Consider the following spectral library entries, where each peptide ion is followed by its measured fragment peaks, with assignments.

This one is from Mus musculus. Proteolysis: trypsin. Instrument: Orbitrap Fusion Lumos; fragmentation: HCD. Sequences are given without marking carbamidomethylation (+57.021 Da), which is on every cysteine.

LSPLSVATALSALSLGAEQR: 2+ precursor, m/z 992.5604
1. m/z = 175.119 int = 4 ion = y1
2. m/z = 178.214 int = 3
3. m/z = 178.233 int = 9
4. m/z = 183.149 int = 6 ion = int. PL-CO
5. m/z = 211.144 int = 7 ion = int. PL
6. m/z = 280.167 int = 13 ion = b3-H2O
7. m/z = 298.177 int = 17 ion = b3
8. m/z = 303.177 int = 8 ion = y2
9. m/z = 379.234 int = 9
10. m/z = 383.268 int = 4 ion = a4
11. m/z = 397.244 int = 4 ion = int. PLSV
12. m/z = 411.263 int = 5 ion = b4
13. m/z = 432.220 int = 6 ion = y3
14. m/z = 466.264 int = 4
15. m/z = 468.282 int = 7 ion = int. PLSVA
16. m/z = 480.283 int = 5 ion = b5-H2O
17. m/z = 498.293 int = 5 ion = b5
18. m/z = 503.260 int = 8 ion = y4
19. m/z = 551.323 int = 5
20. m/z = 555.315 int = 5
21. m/z = 560.279 int = 32 ion = y5
22. m/z = 579.353 int = 16 ion = b6-H2O
23. m/z = 597.366 int = 10 ion = b6
24. m/z = 622.354 int = 6
25. m/z = 638.362 int = 5
26. m/z = 640.376 int = 4
27. m/z = 650.389 int = 8 ion = b7-H2O
28. m/z = 668.399 int = 10 ion = b7
29. m/z = 673.366 int = 13 ion = y6
30. m/z = 709.395 int = 4
31. m/z = 751.441 int = 7 ion = b8-H2O
32. m/z = 753.454 int = 5
33. m/z = 760.396 int = 47 ion = y7
34. m/z = 769.439 int = 5 ion = b8
35. m/z = 804.457 int = 6
36. m/z = 822.474 int = 21 ion = b9-H2O
37. m/z = 840.483 int = 18 ion = b9
38. m/z = 873.483 int = 34 ion = y8
39. m/z = 883.492 int = 13 ion = y18-H2O++
40. m/z = 892.506 int = 28 ion = y18++
41. m/z = 935.560 int = 8 ion = b10-H2O
42. m/z = 944.520 int = 39 ion = y9
43. m/z = 953.572 int = 10 ion = b10
44. m/z = 962.520 int = 4
45. m/z = 983.545 int = 5 ion = precursor-H2O++
46. m/z = 1004.583 int = 4
47. m/z = 1022.589 int = 8 ion = b11-H2O
48. m/z = 1024.624 int = 4
49. m/z = 1031.553 int = 100 ion = y10
50. m/z = 1075.611 int = 3
51. m/z = 1093.623 int = 9 ion = b12-H2O
52. m/z = 1111.643 int = 5 ion = b12
53. m/z = 1144.346 int = 5
54. m/z = 1144.635 int = 80 ion = y11
55. m/z = 1206.707 int = 5 ion = b13-H2O
56. m/z = 1215.672 int = 49 ion = y12
57. m/z = 1224.734 int = 5 ion = b13
58. m/z = 1316.723 int = 68 ion = y13
59. m/z = 1369.728 int = 4
60. m/z = 1387.759 int = 85 ion = y14
61. m/z = 1388.148 int = 3
62. m/z = 1486.832 int = 23 ion = y15
63. m/z = 1573.858 int = 33 ion = y16
64. m/z = 1574.831 int = 5
Conf.: near certain

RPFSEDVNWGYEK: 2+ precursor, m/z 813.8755
1. m/z = 129.102 int = 16 ion = y1-H2O
2. m/z = 130.086 int = 8 ion = y1-NH3
3. m/z = 136.077 int = 27 ion = Y immonium
4. m/z = 147.113 int = 34 ion = y1
5. m/z = 157.108 int = 10
6. m/z = 159.092 int = 13 ion = W immonium
7. m/z = 178.229 int = 20
8. m/z = 203.482 int = 6
9. m/z = 227.104 int = 7
10. m/z = 240.135 int = 8
11. m/z = 254.160 int = 14 ion = b2
12. m/z = 258.145 int = 24 ion = y2-H2O
13. m/z = 261.145 int = 31
14. m/z = 276.156 int = 34 ion = y2
15. m/z = 298.139 int = 14
16. m/z = 327.204 int = 9
17. m/z = 395.190 int = 7
18. m/z = 426.268 int = 11
19. m/z = 439.219 int = 19 ion = y3
20. m/z = 446.229 int = 6
21. m/z = 496.245 int = 42 ion = y4
22. m/z = 548.109 int = 7
23. m/z = 563.391 int = 7
24. m/z = 582.763 int = 13
25. m/z = 594.327 int = 8
26. m/z = 594.777 int = 23 ion = b10++
27. m/z = 595.268 int = 7
28. m/z = 615.348 int = 12
29. m/z = 617.301 int = 8 ion = b5
30. m/z = 618.284 int = 21
31. m/z = 646.287 int = 10
32. m/z = 681.322 int = 8
33. m/z = 682.311 int = 10 ion = y5
34. m/z = 682.408 int = 9
35. m/z = 684.302 int = 9
36. m/z = 689.328 int = 12
37. m/z = 732.334 int = 53 ion = b6
38. m/z = 733.347 int = 10
39. m/z = 784.363 int = 16
40. m/z = 796.359 int = 26 ion = y6
41. m/z = 804.877 int = 100 ion = precursor-H2O++
42. m/z = 805.855 int = 27
43. m/z = 809.374 int = 16
44. m/z = 831.408 int = 28 ion = b7
45. m/z = 895.438 int = 45 ion = y7
46. m/z = 920.395 int = 7
47. m/z = 938.417 int = 72
48. m/z = 945.445 int = 52 ion = b8
49. m/z = 1010.452 int = 9 ion = y8
50. m/z = 1059.482 int = 10
51. m/z = 1103.528 int = 17 ion = a9
52. m/z = 1131.522 int = 43 ion = b9
53. m/z = 1164.517 int = 14
54. m/z = 1171.536 int = 11 ion = b10-NH3
55. m/z = 1188.552 int = 63 ion = b10
56. m/z = 1235.556 int = 32
57. m/z = 1323.618 int = 15 ion = a11
58. m/z = 1351.612 int = 58 ion = b11
59. m/z = 1366.599 int = 26
60. m/z = 1373.641 int = 8
61. m/z = 1453.631 int = 10 ion = y12-NH3
62. m/z = 1470.651 int = 22 ion = y12
63. m/z = 1480.652 int = 65 ion = b12
64. m/z = 1498.659 int = 15
Conf.: very likely